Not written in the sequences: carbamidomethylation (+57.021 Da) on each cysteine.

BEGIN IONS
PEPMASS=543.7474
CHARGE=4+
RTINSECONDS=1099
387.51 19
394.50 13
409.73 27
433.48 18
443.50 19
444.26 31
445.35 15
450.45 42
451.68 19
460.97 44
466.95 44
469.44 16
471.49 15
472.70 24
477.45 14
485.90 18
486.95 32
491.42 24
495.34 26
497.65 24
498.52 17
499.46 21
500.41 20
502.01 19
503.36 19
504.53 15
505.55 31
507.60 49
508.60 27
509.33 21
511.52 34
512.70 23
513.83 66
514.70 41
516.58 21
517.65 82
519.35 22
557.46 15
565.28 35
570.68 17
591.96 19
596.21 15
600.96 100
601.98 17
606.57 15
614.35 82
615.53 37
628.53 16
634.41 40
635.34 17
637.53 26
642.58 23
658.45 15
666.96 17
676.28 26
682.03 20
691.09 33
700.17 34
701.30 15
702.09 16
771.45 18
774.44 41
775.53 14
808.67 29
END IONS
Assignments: y3 = 444.26 | y4 = 557.46 | y5 = 614.35 | y6 = 774.44 | y11^2 = 637.53 | b5 = 634.41 | b6 = 771.45 | b7^2 = 450.45 | b9^2 = 565.28 | b10^2 = 600.96 | b12^2 = 700.17 | b14^2 = 808.67 | y5 iso1 = 615.53 | b5 iso1 = 635.34 | y6 iso1 = 775.53
Candidate: RYQGEHKDDAPTCGICHK, secure, 99%
Elemental formula: C89H138N30O30S2 | Precursor error: -1.5 ppm | Cleavages seen: 9 of 17 | Neutral mass: 2170.960 Da | Residues whose order the peaks leave open: R1-E5, P11-T12, C16-K18

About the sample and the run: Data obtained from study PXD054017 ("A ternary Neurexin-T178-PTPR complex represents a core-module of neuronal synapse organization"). The study's record names Mus musculus and Rattus norvegicus. Recorded for this sample: material: brain membrane fraction; treatment: affinity purification with anti-RTN4R; method: Orbitrap Elite, CID top10. Proteins were proteolysed with trypsin. Low-resolution MS/MS; allow 0.5 m/z on fragment masses.